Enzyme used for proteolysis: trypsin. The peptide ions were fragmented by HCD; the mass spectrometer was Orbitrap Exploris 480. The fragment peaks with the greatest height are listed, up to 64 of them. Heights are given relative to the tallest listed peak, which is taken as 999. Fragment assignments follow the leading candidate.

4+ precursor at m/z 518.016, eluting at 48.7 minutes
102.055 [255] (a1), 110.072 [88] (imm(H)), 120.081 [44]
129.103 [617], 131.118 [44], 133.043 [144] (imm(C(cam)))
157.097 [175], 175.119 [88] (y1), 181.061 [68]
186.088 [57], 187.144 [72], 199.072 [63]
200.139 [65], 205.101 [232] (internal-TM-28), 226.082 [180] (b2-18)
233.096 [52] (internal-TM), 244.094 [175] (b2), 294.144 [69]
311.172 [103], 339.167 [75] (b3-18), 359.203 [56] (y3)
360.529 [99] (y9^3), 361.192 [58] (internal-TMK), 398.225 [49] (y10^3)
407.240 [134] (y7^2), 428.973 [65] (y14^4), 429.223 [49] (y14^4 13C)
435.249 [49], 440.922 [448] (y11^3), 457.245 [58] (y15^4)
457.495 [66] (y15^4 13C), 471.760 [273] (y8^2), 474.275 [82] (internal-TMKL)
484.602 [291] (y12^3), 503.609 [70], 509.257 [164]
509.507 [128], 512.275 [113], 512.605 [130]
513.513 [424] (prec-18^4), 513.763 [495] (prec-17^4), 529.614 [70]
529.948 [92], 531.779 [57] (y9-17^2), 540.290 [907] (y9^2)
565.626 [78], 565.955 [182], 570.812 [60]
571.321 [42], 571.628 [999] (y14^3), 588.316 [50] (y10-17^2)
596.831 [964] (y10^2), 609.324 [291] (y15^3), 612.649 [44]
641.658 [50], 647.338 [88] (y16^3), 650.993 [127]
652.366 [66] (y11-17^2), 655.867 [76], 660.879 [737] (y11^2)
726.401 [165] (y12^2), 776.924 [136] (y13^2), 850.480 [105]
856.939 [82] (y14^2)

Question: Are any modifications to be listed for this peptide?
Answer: Yes, the peptide bears carbamidomethylation on C4.

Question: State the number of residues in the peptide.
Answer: The peptide is 17 residues long.

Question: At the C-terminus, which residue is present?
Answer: Arginine [R].

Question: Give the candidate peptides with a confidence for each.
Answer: {"ENIC[Carbamidomethyl]TMKLHENIARPSR": "99%"}